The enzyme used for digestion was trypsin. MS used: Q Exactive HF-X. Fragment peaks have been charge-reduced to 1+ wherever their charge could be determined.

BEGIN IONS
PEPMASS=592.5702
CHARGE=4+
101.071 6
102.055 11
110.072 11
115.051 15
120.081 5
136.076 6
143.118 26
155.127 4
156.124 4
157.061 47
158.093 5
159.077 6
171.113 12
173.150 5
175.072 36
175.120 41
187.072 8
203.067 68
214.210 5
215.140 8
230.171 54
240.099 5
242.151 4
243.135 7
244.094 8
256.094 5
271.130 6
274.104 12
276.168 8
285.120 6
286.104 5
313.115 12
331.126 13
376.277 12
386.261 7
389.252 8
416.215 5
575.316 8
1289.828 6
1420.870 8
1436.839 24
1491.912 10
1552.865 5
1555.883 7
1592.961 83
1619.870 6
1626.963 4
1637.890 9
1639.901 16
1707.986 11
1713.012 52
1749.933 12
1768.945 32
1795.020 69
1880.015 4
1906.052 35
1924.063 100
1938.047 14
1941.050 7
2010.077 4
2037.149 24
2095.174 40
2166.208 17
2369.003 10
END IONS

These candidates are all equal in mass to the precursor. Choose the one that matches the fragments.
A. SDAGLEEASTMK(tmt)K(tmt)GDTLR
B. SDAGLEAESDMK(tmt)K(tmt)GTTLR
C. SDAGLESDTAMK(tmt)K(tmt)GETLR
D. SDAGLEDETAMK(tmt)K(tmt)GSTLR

Which one? C, SDAGLESDTAMK(tmt)K(tmt)GETLR.

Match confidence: firm
Peak annotations: 102.055 -> imm(E), 143.118 -> int. GL-CO, 158.093 -> y1-NH3, 159.077 -> int. DA-CO, 171.113 -> int. GL, 175.072 -> a2, 175.120 -> y1, 187.072 -> int. DA, 203.067 -> b2, 215.140 -> int. TL, 230.171 -> tag ion, 242.151 -> int. AGL, 243.135 -> int. LE, 244.094 -> int. DAG, 256.094 -> b3-H2O, 274.104 -> b3, 313.115 -> b4-H2O, 331.126 -> b4, 389.252 -> y3, 575.316 -> y5, 1289.828 -> y7, 1420.870 -> y8, 1491.912 -> y9, 1592.961 -> y10, 1707.986 -> y11, 1795.020 -> y12, 1906.052 -> y13-H2O, 1924.063 -> y13, 2037.149 -> y14